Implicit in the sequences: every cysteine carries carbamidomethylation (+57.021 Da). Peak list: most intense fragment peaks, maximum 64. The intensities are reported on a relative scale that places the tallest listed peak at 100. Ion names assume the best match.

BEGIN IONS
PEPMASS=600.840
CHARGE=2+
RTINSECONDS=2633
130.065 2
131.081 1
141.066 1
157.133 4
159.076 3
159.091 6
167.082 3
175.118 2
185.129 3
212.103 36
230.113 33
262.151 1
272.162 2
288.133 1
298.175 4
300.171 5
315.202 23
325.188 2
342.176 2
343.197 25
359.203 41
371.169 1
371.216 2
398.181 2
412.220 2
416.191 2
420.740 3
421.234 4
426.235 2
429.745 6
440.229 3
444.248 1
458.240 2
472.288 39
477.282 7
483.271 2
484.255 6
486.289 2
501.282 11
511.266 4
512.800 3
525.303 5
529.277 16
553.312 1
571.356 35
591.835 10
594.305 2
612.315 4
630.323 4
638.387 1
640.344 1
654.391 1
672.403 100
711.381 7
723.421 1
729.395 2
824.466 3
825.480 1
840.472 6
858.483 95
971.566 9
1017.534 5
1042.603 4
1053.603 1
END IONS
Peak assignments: y1 +R 175.118 | y2 +S 262.151 | y3 +P 359.203 | y4 +L 472.288 | y5 +V 571.356 | y6 +T 672.403 | y7 +W 858.483 | y7 2+ 429.745 | y8 +L 971.566 | y8 2+ 486.289 | y9 +A 1042.603 | b2 +AS 159.076 | b3 +A 230.113 | b4 +L 343.197 | b5 +W 529.277 | b6 +T 630.323 | b7 +V 729.395 | y3-NH3 342.176 | y6-H2O 654.391 | y7-H2O 840.472 | y7-H2O 2+ 420.740 | y7-NH3 2+ 421.234 | y8-H2O 2+ 477.282 | y9-H2O 2+ 512.800 | b2-H2O 141.066 | b3-H2O 212.103 | b4-H2O 325.188 | b5-H2O 511.266 | b6-H2O 612.315 | b7-H2O 711.381 | b8-H2O 824.466 | a2 131.081 | a4 315.202 | a5 501.282 | prec-H2O 2+ 591.835 | internal AL-CO 157.133 | internal AL 185.129 | internal SAL 272.162 | internal WT 288.133 | internal LPS 298.175 | internal LW 300.171 | internal SALW 458.240 | imm W 159.091
ID: ASALWTVLPSR - 99%
Modifications: none | Elemental formula: C55H89N15O15 | Calculated monoisotopic mass: 1199.6663 Da | Matched intensity: 93% | Bonds covered: 9 of 10 | Order taken from the database: A1-S2

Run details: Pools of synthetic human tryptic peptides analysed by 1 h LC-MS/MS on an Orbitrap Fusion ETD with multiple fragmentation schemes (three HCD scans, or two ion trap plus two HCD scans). Sample details: run type: standard. Fragmentation was carried out by HCD. Material: synthetic peptides.